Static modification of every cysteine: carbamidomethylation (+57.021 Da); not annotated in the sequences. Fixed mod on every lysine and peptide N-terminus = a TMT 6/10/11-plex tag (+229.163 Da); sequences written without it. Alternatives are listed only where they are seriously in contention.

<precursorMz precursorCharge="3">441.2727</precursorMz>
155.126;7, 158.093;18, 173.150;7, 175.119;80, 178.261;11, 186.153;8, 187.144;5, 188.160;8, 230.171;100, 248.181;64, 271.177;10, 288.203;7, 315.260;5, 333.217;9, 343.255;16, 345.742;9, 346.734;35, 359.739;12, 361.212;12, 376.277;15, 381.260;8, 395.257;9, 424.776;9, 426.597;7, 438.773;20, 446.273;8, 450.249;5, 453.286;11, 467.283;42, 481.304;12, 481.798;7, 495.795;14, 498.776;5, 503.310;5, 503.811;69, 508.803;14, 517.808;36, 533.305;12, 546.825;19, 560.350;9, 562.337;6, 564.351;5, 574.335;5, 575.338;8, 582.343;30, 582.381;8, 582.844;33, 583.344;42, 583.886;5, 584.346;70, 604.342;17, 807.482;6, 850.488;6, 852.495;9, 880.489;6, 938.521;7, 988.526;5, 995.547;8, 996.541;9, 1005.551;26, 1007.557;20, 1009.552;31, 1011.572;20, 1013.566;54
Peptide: MKASGTLR (secure)
Elemental formula: C51[13C]8H106N14[15N]2O15S
Calculated mass: 1320.7953 Da
Bonds covered: 7 of 7
Peak annotations:
y1+ 175.119
y2+ 288.203
y4+ 446.273
y5+ 533.305
y6+ 604.342
y7++ 481.304
b1+ 361.212
b2++ 359.739
b3++ 395.257
b4++ 438.773
b5++ 467.283
b6++ 517.808
y1-NH3+ 158.093
y2-NH3+ 271.177
b6-H2O++ 508.803
a1+ 333.217
intact tag 230.171

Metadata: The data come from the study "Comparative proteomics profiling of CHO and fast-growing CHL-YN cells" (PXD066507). Taxon: Cricetulus griseus. Sample conditions: tmt channels: CHO-K1-IgG cells, CHL-YN-IgG cells, lung tissue (triplicates); fraction: 24. Protein digestion was performed with trypsin. Precursors were fragmented using HCD; instrument: Orbitrap Fusion Lumos.